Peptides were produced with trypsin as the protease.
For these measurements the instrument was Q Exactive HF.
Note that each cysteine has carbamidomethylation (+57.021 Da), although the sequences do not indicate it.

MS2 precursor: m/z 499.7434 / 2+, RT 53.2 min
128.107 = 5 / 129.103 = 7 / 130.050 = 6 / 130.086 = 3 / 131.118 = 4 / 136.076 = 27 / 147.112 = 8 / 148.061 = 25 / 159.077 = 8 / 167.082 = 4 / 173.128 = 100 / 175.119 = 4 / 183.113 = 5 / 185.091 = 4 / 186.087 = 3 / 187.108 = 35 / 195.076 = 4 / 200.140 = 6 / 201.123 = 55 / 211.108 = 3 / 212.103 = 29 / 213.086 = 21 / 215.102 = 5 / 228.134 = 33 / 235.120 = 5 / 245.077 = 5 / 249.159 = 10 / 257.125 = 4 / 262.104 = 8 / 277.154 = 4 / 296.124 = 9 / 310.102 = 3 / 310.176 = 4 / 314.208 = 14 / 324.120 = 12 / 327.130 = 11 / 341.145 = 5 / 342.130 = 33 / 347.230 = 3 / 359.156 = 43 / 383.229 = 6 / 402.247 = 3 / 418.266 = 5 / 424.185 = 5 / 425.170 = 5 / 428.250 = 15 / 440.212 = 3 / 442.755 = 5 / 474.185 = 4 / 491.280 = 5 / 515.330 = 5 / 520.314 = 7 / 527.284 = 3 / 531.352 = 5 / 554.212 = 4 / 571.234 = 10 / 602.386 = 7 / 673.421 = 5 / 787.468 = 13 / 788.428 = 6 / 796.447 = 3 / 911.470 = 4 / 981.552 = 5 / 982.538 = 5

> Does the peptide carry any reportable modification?
No, nothing to report.

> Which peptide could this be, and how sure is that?
SILNPDPNE - confident, 99%

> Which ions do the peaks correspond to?
130.050 y1-18 | 148.061 y1 | 173.128 a2 | 183.113 b2-18 | 185.091 int PD-28 | 200.140 int LN-28 | 201.123 b2 | 212.103 int NP | 213.086 int PD | 228.134 int LN | 245.077 y2-17 | 262.104 y2 | 314.208 b3 | 327.130 int NPD | 341.145 y3-18 | 342.130 y3-17 | 359.156 y3 | 424.185 int NPDP | 428.250 b4 | 440.212 int LNPD | 474.185 y4 | 554.212 y5-17 | 571.234 y5

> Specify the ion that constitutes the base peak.
It is a2 at m/z 173.128: the first 2 residues (SI), charge 1+, minus CO.

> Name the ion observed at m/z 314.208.
Assignment for m/z 314.208: b3, i.e. the first 3 residues (SIL), charge 1+.

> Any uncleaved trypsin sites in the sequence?
No.